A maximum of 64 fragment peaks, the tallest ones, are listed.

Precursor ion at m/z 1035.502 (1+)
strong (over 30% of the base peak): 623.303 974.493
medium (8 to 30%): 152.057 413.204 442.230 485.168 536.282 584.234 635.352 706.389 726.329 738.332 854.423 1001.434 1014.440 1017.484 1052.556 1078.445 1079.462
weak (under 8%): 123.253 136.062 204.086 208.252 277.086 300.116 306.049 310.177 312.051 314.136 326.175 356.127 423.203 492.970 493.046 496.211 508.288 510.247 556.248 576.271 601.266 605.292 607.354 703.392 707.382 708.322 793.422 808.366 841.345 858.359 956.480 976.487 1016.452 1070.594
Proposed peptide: SPIDPSEKY
Chance of being right: 0.99
Competing matches: none close
Modifications: none | Chemical formula: C46H70N10O17 | Calculated mass: 1034.4920 Da | Intensity explained: 35% | Bond coverage: 5 of 8 | Order not shown by the fragments: S1-I3, S6-E7
Matched peaks: 310.177 (y2) | 314.136 (int(PSE)) | 413.204 (b4) | 442.230 (int(PSEK)) | 510.247 (b5) | 605.292 (y5-H2O) | 623.303 (y5) | 708.322 (b7-H2O) | 726.329 (b7) | 738.332 (y6) | 854.423 (b8) | 1017.484 (p-H2O)

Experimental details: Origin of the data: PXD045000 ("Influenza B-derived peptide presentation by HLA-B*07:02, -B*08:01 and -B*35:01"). This sample is of Homo sapiens origin. The sample: strain: C1R.B*35:01; material: B-lymphoblastoid cells; genotype: transfected with HLA-B*35:01; treatment: uninfected; extract: HLA class I peptides immunopurified with W6/32 antibody; fraction: pool 1. Keep in mind that nobody digested this sample with a protease before measuring it. Mass spectrometer: Q Exactive.